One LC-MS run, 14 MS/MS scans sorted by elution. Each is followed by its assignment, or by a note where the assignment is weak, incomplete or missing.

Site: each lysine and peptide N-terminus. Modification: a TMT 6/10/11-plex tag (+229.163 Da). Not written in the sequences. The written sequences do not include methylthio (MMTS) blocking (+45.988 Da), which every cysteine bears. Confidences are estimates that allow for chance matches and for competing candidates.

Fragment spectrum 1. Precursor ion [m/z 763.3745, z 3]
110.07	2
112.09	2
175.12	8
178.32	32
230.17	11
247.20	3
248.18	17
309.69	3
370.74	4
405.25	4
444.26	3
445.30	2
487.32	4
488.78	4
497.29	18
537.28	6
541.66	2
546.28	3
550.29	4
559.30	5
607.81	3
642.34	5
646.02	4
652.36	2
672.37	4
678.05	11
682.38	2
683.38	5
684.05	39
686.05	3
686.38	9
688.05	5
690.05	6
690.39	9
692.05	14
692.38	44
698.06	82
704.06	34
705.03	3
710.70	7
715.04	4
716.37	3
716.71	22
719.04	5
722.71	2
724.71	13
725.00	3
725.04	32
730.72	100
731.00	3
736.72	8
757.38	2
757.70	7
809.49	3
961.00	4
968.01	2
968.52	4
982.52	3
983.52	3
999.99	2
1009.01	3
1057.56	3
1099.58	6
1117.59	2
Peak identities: 730.72 precursor-H3PO4+++; 497.29 b7-H3PO4++; 230.17 cleaved tag; 175.12 y1+; 757.70 precursor-NH3+++; 537.28 b7-H2O++; 1099.58 y10-H3PO4+; 642.34 y12-H3PO4++; 405.25 b5-H3PO4++; 550.29 y10-H3PO4++; 370.74 b4++; 487.32 b2+; 809.49 b5-H3PO4+; 546.28 b7++; 444.26 y4-H3PO4+; 757.38 precursor-H2O+++; 112.09 immonium R-NH3; 682.38 b11-H3PO4++
Peptide: TRPRS(+79.97)PSPVSSERS(+79.97)LSR
Confidence: 0.30
Next best: TRPRS(+79.97)PS(+79.97)PVSSERSLSR 0.25; TRPRS(+79.97)PSPVSSERSLS(+79.97)R 0.20; TRPRS(+79.97)PSPVS(+79.97)SERSLSR 0.05
The fragments leave the site open.

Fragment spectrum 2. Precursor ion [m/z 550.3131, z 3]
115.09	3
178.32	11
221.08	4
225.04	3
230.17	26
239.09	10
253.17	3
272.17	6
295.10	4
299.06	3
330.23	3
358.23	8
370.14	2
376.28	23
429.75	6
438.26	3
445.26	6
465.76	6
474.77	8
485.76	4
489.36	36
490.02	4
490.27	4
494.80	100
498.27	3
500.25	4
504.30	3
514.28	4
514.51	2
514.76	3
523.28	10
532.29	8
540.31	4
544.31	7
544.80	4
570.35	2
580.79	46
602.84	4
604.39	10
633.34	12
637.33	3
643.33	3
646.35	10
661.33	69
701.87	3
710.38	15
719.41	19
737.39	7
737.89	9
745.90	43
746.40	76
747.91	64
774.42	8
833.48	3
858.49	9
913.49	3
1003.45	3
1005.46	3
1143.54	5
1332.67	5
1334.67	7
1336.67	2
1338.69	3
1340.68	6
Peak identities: 494.80 y6++; 661.33 b4+; 580.79 b8++; 489.36 y2+; 230.17 cleaved tag; 376.28 y1+; 719.41 y4+; 633.34 a4+; 604.39 y3+; 646.35 y9++; 523.28 b7++; 858.49 y5-NH3+; 532.29 b3+; 774.42 b5+; 358.23 b1+; 544.31 precursor-H2O+++; 429.75 y5-NH3++; 465.76 b6++; 445.26 b2+; 1143.54 b8-NH3+; 500.25 internal IRDD; 602.84 y8++; 514.28 b3-H2O+; 438.26 y5++; 643.33 b4-H2O+; 330.23 a1+; 514.76 b7-NH3++; 637.33 b9++; 504.30 a3+; 913.49 b6-NH3+
Peptide: QSSEIRDDIK
Confidence: 0.99
Mass error: -1.4 ppm; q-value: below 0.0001

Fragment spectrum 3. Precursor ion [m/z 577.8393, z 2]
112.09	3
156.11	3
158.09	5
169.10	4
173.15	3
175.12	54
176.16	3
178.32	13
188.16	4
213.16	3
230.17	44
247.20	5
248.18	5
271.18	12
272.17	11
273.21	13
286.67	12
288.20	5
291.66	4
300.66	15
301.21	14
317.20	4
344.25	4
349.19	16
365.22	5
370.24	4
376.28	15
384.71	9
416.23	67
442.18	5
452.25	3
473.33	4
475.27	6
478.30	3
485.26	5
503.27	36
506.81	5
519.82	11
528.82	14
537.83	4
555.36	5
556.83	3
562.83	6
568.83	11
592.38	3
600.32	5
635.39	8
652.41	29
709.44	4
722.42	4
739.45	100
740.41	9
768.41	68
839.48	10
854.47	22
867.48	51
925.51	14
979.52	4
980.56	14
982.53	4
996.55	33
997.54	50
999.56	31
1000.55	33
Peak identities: 739.45 y7+; 768.41 b6+; 416.23 b2+; 175.12 y1+; 867.48 b7+; 230.17 cleaved tag; 503.27 b3+; 652.41 y6+; 854.47 y8+; 301.21 b1+; 980.56 b8+; 273.21 a1+; 271.18 y2-NH3+; 568.83 precursor-H2O++; 839.48 a7+; 740.41 a6+; 635.39 y6-NH3+; 475.27 a3+; 485.26 b3-H2O+; 365.22 internal PPAV; 555.36 y5+; 600.32 b4+; 158.09 y1-NH3+; 288.20 y2+; 370.24 y3-NH3+; 722.42 y7-NH3+; 169.10 internal PA; 213.16 internal VI; 112.09 immonium R-NH3; 478.30 internal PPAVI
Peptide: ADSPPAVIR
Confidence: 0.99
Mass error: -1.5 ppm; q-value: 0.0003

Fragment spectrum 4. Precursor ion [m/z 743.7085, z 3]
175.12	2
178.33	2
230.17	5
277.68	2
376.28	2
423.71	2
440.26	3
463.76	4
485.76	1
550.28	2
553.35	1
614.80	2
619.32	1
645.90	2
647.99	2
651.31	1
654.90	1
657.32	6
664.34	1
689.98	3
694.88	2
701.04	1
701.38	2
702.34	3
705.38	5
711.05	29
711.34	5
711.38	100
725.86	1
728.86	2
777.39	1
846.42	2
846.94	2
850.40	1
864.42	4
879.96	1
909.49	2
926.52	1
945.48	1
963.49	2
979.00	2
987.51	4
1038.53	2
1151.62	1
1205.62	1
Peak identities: 711.05 precursor-H3PO4+++; 230.17 cleaved tag; 463.76 y9-H3PO4++; 864.42 b8+; 440.26 y4-H3PO4+; 846.42 b8-H2O+; 175.12 y1+; 963.49 b9+; 1205.62 b11+; 619.32 b5+; 777.39 b7+; 945.48 b9-H2O+; 926.52 y9-H3PO4+
Peptide: GSSSASASVIEGSSVRPVS(+79.97)R
Confidence: 0.60
Next best: GSSSASASVIEGS(+79.97)SVRPVSR 0.15; GSSSASASVIEGSS(+79.97)VRPVSR 0.15
The fragments leave the site open.

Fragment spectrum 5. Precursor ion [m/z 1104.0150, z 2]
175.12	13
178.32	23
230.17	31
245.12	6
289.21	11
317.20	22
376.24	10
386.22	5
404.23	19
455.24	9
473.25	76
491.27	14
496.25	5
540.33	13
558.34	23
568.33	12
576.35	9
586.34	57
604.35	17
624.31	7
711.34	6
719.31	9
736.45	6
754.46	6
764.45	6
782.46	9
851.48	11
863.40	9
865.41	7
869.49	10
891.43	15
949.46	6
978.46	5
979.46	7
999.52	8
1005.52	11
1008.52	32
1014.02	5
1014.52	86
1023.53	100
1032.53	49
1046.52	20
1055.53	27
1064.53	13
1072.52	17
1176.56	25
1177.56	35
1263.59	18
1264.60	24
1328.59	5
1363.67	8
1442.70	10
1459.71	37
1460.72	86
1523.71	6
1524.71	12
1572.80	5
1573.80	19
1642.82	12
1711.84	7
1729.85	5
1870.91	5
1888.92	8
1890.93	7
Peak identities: 473.25 b3-H2O+; 586.34 b4-H2O+; 1177.56 y11-CH4SO+ iso1; 230.17 cleaved tag; 1176.56 y11-CH4SO+; 317.20 b1+; 404.23 b2+; 604.35 b4+; 891.43 y8-CH4SO+; 491.27 b3+; 175.12 y1+; 289.21 a1+; 376.24 a2+; 869.49 b7-H3PO4+; 782.46 b6-H2O+; 576.35 a4+; 624.31 y5+; 949.46 b7-H2O+; 711.34 y6+; 245.12 y2-NH3+; 496.25 y4+; 978.46 y9-CH4SO+; 386.22 b2-H2O+
Peptide: SSSLPVS(+79.97)PTSPM(+15.99)SQYASR
Confidence: 0.85
Next best: SSS(+79.97)LPVSPTSPM(+15.99)SQYASR 0.10
The fragments leave the site open.
Mass error: -1.2 ppm

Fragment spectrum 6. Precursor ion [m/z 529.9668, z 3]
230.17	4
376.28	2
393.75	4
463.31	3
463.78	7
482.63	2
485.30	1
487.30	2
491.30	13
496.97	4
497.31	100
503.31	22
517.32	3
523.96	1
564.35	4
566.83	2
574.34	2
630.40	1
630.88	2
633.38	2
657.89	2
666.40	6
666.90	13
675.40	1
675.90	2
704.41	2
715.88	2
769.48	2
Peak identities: 497.31 precursor-H3PO4+++; 463.78 b7-H3PO4++; 564.35 y3+; 230.17 cleaved tag; 393.75 b5++; 463.31 y2+; 517.32 b3+; 704.41 y5-H3PO4+; 376.28 y1+; 574.34 y9-H3PO4++; 769.48 b5-NH3+; 633.38 y4-H3PO4+; 487.30 y7-H3PO4++; 523.96 precursor-H2O+++; 630.40 b4+
Peptide: LSSLRAS(+79.97)TSK
Confidence: 0.99
Mass error: -0.8 ppm; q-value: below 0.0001

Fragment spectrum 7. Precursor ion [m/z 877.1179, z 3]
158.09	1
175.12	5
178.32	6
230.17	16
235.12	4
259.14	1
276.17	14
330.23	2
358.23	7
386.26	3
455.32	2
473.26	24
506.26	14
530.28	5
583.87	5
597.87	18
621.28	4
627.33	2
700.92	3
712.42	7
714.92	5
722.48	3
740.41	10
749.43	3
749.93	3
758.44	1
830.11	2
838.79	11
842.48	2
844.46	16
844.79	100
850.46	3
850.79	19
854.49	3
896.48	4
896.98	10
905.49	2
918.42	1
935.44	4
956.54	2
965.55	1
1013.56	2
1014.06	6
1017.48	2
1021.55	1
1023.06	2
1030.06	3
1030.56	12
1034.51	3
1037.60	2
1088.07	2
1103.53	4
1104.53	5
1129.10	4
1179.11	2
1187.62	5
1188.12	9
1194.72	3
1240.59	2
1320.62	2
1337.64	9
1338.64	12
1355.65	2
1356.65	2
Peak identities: 473.26 b2+; 597.87 b7++; 844.46 precursor-H3PO4+++; 230.17 cleaved tag; 506.26 y4+; 276.17 y2+; 1338.64 y12-H3PO4+ iso1; 740.41 b5+; 1337.64 y12-H3PO4+; 358.23 b1+; 712.42 a5+; 530.28 b3+; 714.92 b9++; 175.12 y1+; 1104.53 y10-H3PO4+ iso1; 621.28 y5+; 896.48 y14-H3PO4++; 1103.53 y10-H3PO4+; 935.44 y8+; 1034.51 y9+; 1030.06 y17-H3PO4++; 749.93 b10-H3PO4++ iso1; 749.43 b10-H3PO4++; 1194.72 b7+; 330.23 a1+; 1013.56 b15-H3PO4++; 627.33 b4+; 842.48 b12-H3PO4++; 1240.59 y11-H3PO4+; 1017.48 y9-NH3+; 259.14 y2-NH3+; 918.42 y8-NH3+; 158.09 y1-NH3+
Peptide: QDGPLPKPHS(+79.97)VSLNDTETR
Confidence: 0.99
Mass error: +0.2 ppm; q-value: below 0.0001

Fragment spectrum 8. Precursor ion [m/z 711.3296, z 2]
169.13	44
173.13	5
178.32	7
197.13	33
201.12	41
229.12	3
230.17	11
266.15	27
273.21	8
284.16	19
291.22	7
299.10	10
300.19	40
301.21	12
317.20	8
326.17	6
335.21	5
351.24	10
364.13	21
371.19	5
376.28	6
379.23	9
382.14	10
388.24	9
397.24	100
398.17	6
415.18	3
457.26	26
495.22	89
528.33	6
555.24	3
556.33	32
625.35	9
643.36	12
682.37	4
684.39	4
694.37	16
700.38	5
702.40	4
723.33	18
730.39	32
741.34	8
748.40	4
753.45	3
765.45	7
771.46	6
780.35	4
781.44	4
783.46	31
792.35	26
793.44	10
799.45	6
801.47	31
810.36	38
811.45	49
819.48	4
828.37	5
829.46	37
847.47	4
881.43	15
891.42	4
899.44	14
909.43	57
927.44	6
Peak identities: 397.24 y4-H3PO4+; 495.22 y4+; 909.43 b7-H2O+; 169.13 internal VP-CO; 201.12 y2-H3PO4+; 300.19 y3-H3PO4+; 810.36 b6-H2O+; 829.46 b7-H3PO4+; 197.13 internal VP; 556.33 b4-H3PO4+; 730.39 b6-H3PO4+; 266.15 internal SVP-H2O; 457.26 b3-H3PO4+; 364.13 internal PVS(+79.97); 284.16 internal SVP; 723.33 b5-H2O+; 899.44 a7+; 643.36 b5-H3PO4+; 301.21 b1+; 230.17 cleaved tag; 299.10 y2+; 388.24 b2+; 741.34 b5+; 273.21 a1+; 927.44 b7+; 398.17 y3+; 371.19 internal SSVP; 828.37 b6+; 555.24 b3+
Peptide: ASS(+79.97)VSSVPVS(+79.97)I
Confidence: 0.95
Mass error: -0.6 ppm; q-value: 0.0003

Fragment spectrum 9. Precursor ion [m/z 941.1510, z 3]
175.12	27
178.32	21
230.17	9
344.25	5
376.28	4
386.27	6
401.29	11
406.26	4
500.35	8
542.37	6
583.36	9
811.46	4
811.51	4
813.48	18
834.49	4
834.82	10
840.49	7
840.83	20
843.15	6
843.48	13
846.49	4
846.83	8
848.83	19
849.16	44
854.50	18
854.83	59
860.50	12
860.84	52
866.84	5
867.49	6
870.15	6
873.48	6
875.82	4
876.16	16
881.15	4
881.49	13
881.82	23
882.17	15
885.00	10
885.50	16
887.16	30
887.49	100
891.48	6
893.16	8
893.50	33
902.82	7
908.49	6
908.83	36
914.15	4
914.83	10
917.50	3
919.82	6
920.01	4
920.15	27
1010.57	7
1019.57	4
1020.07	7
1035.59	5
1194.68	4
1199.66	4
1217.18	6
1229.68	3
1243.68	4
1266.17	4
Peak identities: 175.12 y1+; 813.48 y7+; 401.29 y3+; 230.17 cleaved tag; 908.49 precursor-H3PO4+++; 386.27 b1+; 891.48 b5-H2O+; 919.82 precursor-CH4SO+++; 542.37 b2+; 406.26 b5-H3PO4++; 811.51 b5-H3PO4+
Peptide: RRS(+79.97)LSPTY(+79.97)IELM(+15.99)RPVSELIR
Confidence: 0.35
Next best: RRS(+79.97)LSPT(+79.97)YIELM(+15.99)RPVSELIR 0.25; RRSLS(+79.97)PTY(+79.97)IELM(+15.99)RPVSELIR 0.10; RRSLS(+79.97)PT(+79.97)YIELM(+15.99)RPVSELIR 0.05
The fragments leave the site open.

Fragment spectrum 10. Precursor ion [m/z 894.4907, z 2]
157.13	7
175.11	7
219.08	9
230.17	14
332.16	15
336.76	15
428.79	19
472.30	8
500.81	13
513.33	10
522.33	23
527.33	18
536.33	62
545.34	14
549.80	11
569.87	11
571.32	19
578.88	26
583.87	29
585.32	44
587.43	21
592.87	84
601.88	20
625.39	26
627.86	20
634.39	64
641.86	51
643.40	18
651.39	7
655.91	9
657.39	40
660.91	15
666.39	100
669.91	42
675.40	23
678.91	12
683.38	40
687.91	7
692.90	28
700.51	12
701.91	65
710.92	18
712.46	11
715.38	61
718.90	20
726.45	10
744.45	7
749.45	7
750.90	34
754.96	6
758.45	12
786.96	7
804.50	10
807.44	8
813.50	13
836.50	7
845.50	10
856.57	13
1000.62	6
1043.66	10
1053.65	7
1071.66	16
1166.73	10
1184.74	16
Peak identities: 666.39 b9-H3PO4++; 592.87 b8-H3PO4++; 701.91 b10-H3PO4++; 536.33 b7-H3PO4++; 715.38 b9++; 641.86 b8++; 585.32 b7++; 750.90 b10++; 587.43 b1+; 1184.74 b8-H3PO4+; 1071.66 b7-H3PO4+; 332.16 internal ALM(+15.99); 230.17 cleaved tag; 856.57 b4-H3PO4+; 500.81 b6-H3PO4++; 700.51 b2+; 758.45 b11-H3PO4++; 549.80 b6++; 845.50 precursor-H3PO4++; 219.08 internal M(+15.99)A; 807.44 b11++; 786.96 b12-H3PO4++; 175.11 y2+; 1000.62 b6-H3PO4+
Peptide: KISS(+79.97)SGALM(+15.99)ALGV
Confidence: 0.50
Next best: KIS(+79.97)SSGALM(+15.99)ALGV 0.45
The fragments leave the site open.

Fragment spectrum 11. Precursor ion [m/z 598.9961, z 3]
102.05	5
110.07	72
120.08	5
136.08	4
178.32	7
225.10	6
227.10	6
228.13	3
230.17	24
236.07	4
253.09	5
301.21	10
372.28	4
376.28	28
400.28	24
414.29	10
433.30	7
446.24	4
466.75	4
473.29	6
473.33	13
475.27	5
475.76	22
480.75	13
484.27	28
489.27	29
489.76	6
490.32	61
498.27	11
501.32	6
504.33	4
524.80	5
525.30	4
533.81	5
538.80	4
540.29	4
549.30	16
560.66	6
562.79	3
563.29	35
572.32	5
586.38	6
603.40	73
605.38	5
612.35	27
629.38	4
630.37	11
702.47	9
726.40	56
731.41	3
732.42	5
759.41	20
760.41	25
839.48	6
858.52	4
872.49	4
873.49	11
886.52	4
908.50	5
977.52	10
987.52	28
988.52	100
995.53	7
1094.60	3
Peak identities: 603.40 y3+; 490.32 y2+; 726.40 b5+; 376.28 y1+; 612.35 b4+; 230.17 cleaved tag; 400.28 b2+; 702.47 y4+; 995.53 b8-H3PO4+; 839.48 b6+; 473.29 y2-NH3+; 586.38 y3-NH3+; 908.50 b7-H3PO4+; 372.28 a2+; 858.52 y6-H3PO4+; 1094.60 b9-H3PO4+
Peptide: GLPDNIS(+79.97)SVLNK
Confidence: 0.80
Next best: GLPDNISS(+79.97)VLNK 0.15
The fragments leave the site open.

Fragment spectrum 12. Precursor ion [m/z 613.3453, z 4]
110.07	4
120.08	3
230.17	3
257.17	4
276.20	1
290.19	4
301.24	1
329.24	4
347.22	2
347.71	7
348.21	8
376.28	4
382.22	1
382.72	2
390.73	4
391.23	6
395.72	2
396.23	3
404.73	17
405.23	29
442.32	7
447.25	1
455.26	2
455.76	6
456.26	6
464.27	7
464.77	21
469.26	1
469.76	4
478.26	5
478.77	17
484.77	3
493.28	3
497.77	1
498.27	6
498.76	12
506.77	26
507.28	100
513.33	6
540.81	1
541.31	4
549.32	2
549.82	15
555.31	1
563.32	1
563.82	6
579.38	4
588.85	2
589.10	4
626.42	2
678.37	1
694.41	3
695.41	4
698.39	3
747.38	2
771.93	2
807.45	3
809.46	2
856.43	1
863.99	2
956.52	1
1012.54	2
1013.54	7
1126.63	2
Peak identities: 513.33 y2+; 257.17 y2++; 329.24 b1+; 589.10 precursor-H3PO4++++ iso1; 376.28 y1+; 110.07 immonium H; 807.45 b13-H3PO4++; 230.17 cleaved tag; 120.08 immonium F; 698.39 b11-H3PO4++; 863.99 b14-H3PO4++; 747.38 b11++; 626.42 y3+; 771.93 b12-H3PO4++; 588.85 precursor-H3PO4++++; 856.43 b13++; 301.24 a1+
Peptide: VTS(+79.97)IADRLNVDFALIHK
Confidence: 0.50
Next best: VT(+79.97)SIADRLNVDFALIHK 0.40
The fragments leave the site open.

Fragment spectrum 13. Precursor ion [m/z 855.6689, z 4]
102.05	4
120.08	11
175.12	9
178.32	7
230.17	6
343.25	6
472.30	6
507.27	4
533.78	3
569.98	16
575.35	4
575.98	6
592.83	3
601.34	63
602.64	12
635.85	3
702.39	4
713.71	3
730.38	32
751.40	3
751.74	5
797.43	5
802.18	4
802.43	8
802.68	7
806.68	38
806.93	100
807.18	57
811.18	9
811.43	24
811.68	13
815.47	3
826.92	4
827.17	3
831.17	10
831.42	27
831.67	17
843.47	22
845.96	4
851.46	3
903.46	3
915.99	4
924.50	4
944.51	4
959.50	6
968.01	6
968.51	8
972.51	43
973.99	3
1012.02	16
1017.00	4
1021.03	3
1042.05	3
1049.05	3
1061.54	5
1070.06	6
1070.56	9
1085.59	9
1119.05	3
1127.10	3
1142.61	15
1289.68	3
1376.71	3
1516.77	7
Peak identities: 601.34 b3+; 972.51 b6+; 730.38 b4+; 831.42 precursor-H3PO4++++ iso1; 843.47 b5+; 831.67 precursor-H3PO4++++ iso2; 1142.61 b8+; 602.64 y15+++; 120.08 immonium F; 831.17 precursor-H3PO4++++; 1085.59 b7+; 175.12 y1+; 1516.77 b12-H3PO4+; 472.30 b2+; 230.17 cleaved tag; 343.25 b1+; 575.35 y5+; 102.05 immonium E; 1017.00 y18-H3PO4++; 944.51 a6+; 702.39 a4+; 851.46 y7+; 1289.68 b9+; 1119.05 y20-H3PO4++; 592.83 y10-NH3++; 635.85 y11-H3PO4++; 903.46 y15++; 1376.71 b10+; 815.47 a5+
Peptide: LEEELELGFSAS(+79.97)PPSRS(+79.97)PPRFELSSLR
Confidence: 0.85
Mass error: +1.5 ppm

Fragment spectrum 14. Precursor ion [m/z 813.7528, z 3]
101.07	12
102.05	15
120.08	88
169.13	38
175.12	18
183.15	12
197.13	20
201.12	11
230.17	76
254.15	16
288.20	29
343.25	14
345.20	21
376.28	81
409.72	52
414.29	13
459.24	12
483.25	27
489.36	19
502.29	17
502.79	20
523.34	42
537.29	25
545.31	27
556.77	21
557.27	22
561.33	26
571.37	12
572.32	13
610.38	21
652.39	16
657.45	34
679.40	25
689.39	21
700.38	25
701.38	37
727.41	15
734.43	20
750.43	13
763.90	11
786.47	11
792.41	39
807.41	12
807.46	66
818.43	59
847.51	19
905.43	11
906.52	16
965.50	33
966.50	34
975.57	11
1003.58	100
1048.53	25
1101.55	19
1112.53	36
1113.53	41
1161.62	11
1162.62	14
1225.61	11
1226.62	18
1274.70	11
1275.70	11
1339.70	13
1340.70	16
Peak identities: 1003.58 y8-H3PO4+; 120.08 immonium F; 376.28 y1+; 230.17 cleaved tag; 807.46 y6-H3PO4+; 818.43 b5+; 523.34 y2+; 1113.53 b7+ iso1; 169.13 internal PV-CO; 1112.53 b7+; 966.50 b6+ iso1; 965.50 b6+; 561.33 b3+; 1048.53 b7-CH4SO+; 679.40 y4-H3PO4+; 689.39 b4+; 610.38 y3+; 502.79 y8-H3PO4++ iso1; 197.13 internal PV; 1101.55 y8+; 502.29 y8-H3PO4++; 254.15 internal PVG; 906.52 y7-H3PO4+; 102.05 immonium E; 343.25 b1+; 1162.62 b8-CH4SO+ iso1; 414.29 b2+; 750.43 y5-H3PO4+; 101.07 immonium Q; 905.43 y6+; 1275.70 b9-CH4SO+ iso1; 1161.62 b8-CH4SO+; 1274.70 b9-CH4SO+; 1225.61 b8+
Peptide: LAM(+15.99)QEFM(+15.99)ILPVGAS(+79.97)SFK
Confidence: 0.95
Mass error: -1.3 ppm; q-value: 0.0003

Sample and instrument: Origin (species): Mus musculus. Experimental condition: strain: C57BL/6J; material: quadriceps muscle; extract: TiO2 phosphopeptide enrichment (acetyl-lysine flow-through); sex: female; mixed groups: young, aged, aged + Corylin, pooled reference. The digest was prepared with trypsin. Data acquired on Orbitrap Fusion Lumos.